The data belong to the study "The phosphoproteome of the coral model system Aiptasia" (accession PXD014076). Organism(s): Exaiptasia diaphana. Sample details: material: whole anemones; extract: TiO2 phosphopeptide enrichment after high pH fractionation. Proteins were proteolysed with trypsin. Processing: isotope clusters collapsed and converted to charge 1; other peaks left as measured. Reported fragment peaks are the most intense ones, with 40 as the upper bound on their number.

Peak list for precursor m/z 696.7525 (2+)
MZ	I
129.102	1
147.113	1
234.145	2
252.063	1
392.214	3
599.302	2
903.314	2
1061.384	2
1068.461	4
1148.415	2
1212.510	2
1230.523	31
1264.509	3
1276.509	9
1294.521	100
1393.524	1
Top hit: [+42.0106]-S[+79.9663]DEEM[+15.9949]RDASSK (0.90)
Modifications: acetylation on the N-terminus, phosphorylation on S1 and oxidation on M5; Elemental formula: C49H82N15O28PS; Calculated monoisotopic mass: 1391.4912 Da; Matched intensity: 10%; Order taken from the database: S1-D2, E3-D7, A8-S9
Peaks accounted for: 129.102: y1-H2O, 147.113: y1, 234.145: y2, 392.214: y4, 903.314: b7-H3PO4, 1061.384: b9-H3PO4, 1068.461: y9, 1148.415: b10-H3PO4